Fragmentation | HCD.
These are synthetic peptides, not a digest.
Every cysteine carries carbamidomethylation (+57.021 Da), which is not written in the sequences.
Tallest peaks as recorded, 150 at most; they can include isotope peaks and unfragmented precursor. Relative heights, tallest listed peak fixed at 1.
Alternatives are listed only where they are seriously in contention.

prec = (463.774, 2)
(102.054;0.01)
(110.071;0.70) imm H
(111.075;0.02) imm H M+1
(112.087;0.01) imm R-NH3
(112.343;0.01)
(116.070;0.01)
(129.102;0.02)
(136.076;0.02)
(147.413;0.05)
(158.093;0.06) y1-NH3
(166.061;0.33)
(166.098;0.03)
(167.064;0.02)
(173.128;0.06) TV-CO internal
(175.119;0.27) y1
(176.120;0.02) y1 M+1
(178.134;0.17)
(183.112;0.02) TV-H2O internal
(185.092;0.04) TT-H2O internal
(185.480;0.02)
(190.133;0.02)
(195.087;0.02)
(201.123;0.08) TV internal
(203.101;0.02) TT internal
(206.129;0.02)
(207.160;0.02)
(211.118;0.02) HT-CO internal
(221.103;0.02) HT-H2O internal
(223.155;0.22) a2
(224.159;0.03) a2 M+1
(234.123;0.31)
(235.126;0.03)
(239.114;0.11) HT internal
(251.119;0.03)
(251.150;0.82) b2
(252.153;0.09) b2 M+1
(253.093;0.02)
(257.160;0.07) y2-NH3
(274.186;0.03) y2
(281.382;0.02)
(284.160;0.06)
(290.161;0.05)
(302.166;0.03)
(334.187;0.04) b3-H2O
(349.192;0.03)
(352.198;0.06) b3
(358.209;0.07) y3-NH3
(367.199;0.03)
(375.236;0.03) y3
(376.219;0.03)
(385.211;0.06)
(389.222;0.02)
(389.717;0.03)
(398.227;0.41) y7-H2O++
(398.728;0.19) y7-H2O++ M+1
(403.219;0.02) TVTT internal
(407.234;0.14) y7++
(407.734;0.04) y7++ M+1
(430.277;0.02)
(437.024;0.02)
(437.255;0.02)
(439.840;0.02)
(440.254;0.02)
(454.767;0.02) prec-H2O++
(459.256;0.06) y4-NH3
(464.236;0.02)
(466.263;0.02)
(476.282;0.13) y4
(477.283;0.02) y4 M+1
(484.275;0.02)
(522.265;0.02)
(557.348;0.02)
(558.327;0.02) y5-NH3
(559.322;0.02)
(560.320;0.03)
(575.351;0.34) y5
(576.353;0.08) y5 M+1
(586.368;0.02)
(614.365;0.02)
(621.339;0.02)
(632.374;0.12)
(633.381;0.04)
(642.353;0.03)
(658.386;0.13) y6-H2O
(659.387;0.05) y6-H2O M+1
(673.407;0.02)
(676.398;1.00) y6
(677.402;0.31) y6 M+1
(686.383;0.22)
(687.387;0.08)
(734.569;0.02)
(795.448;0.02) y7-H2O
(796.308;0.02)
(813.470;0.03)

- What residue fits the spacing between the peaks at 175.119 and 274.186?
  Delta = 99.067; match: valine (V) (residue mass 99.068).

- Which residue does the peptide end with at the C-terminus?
  Arginine (R)

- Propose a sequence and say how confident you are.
  1. LHTVTTVR (confidence 0.99)